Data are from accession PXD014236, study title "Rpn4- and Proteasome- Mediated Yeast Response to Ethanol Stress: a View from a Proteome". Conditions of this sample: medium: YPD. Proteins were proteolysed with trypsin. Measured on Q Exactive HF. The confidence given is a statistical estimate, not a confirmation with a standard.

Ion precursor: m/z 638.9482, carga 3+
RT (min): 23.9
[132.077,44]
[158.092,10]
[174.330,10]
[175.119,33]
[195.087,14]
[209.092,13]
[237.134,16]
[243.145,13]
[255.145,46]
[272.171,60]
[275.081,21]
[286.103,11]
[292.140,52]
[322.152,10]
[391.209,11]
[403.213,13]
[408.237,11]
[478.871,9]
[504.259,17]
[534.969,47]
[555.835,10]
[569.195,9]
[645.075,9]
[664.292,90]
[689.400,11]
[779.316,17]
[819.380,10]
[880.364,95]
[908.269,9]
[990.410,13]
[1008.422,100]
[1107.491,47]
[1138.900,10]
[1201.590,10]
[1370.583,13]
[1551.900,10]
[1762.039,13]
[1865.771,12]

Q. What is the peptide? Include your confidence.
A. NC[+57.0215]NKPGHVQTDC[+57.0215]TMPR
Match probability: 0.99

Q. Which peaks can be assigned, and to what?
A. y1 +R = 175.119; y2 +P = 272.171; y3 +M = 403.213; y4 +T = 504.259; y5 +C[+57.0215] = 664.292; y6 +D = 779.316; y7 +T = 880.364; y8 +Q = 1008.422; y9 +V = 1107.491; b2 +NC[+57.0215] = 275.081; y1-17 = 158.092; y2-17 = 255.145; y8-18 = 990.410; internal-GH = 195.087; internal-HV = 237.134; internal-NK = 243.145; internal-PGH = 292.140; internal-PGHV = 391.209

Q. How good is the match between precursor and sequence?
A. Theoretical m/z 638.9504; mass error -3.5 ppm.

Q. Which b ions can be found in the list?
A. b2.

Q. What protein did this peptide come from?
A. Zinc finger protein GIS2 (GIS2, P53849), residues 27 to 42.